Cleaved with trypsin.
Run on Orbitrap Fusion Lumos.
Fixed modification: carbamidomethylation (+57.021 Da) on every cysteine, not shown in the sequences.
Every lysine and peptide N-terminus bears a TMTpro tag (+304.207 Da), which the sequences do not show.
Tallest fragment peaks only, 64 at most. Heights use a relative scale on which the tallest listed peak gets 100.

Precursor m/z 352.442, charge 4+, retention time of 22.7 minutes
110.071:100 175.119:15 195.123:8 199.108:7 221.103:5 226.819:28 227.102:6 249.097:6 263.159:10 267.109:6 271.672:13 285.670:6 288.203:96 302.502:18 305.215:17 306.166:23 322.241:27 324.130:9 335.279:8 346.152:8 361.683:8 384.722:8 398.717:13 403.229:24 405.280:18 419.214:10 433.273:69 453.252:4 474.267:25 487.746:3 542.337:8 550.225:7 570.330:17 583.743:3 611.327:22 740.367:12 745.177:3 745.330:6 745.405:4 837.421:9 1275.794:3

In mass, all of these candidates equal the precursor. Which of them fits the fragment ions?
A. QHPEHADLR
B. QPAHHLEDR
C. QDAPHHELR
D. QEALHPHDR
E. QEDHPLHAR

A, sequence QHPEHADLR.

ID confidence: high
Ions assigned: 110.071 is imm H; 175.119 is y1; 199.108 is int PE-CO; 227.102 is int PE; 249.097 is int EH-H2O; 267.109 is int EH; 285.670 is b2++; 288.203 is y2; 305.215 is tag ion; 306.166 is y5++; 324.130 is int HAD; 361.683 is y6-H2O++; 398.717 is b4++; 403.229 is y3; 405.280 is a1; 419.214 is y7++; 433.273 is b1; 474.267 is y4; 487.746 is y8++; 542.337 is a2; 550.225 is int PEHAD; 570.330 is b2; 611.327 is y5; 740.367 is y6; 837.421 is y7